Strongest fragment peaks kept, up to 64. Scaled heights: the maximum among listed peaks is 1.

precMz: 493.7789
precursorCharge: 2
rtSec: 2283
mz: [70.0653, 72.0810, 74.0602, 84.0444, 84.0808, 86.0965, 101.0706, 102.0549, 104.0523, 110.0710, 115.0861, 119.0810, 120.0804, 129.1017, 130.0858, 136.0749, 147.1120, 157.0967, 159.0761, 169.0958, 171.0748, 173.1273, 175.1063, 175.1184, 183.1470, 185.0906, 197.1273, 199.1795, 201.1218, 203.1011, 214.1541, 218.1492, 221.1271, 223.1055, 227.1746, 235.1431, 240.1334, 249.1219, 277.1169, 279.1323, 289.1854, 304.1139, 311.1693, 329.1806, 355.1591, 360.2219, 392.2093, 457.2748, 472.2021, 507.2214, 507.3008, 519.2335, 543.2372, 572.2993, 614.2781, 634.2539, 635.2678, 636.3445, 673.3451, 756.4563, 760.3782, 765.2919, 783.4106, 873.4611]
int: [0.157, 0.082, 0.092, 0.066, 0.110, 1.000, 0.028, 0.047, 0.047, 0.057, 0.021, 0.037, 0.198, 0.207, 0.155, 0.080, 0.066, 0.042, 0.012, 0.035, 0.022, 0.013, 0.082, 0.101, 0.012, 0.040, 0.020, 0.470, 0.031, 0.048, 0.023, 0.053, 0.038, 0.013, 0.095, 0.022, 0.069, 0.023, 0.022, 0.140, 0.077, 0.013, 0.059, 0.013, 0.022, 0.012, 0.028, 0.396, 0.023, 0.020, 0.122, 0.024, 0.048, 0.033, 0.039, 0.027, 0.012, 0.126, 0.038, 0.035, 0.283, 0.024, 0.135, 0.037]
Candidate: LLSTDPAAAK (prob. 0.99)
Calculated mass: 985.5444 Da; Share of listed intensity explained: 64%; Protein match: AP complex subunit beta (MEDL_9246, A0A8S3QFL2); Location: 530-539; Neutral mass: 985.543 Da; Stretches of unproven order: none
Interpreted peaks: imm P at 70.0653 | imm T at 74.0602 | imm K-NH3 at 84.0808 | imm L/I at 86.0965 | y1-H2O at 129.1017 | y1-NH3 at 130.0858 | y1 at 147.1120 | internal PA at 169.0958 | a2 at 199.1795 | y2-NH3 at 201.1218 | y2 at 218.1492 | b2 at 227.1746 | internal PAA at 240.1334 | y3 at 289.1854 | internal STD at 304.1139 | internal PAAA at 311.1693 | internal DPAA at 355.1591 | y4 at 360.2219 | y5 at 457.2748 | y6 at 572.2993 | y7 at 673.3451 | y8 at 760.3782 | y9 at 873.4611

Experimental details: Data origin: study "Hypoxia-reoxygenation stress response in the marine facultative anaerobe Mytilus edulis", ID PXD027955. Derived from Mytilus edulis. Digestive gland mitochondria; Pro-Q Diamond phosphoprotein enrichment; short SDS-PAGE, in-gel reduction, alkylation, trypsin digestion, StageTip cleanup; nano-LC reversed phase ESI-MS/MS on Q Exactive Plus, label-free. Sample details: material: digestive gland mitochondria; extract: phosphoprotein enrichment; treatment: normoxic control. Protease: trypsin.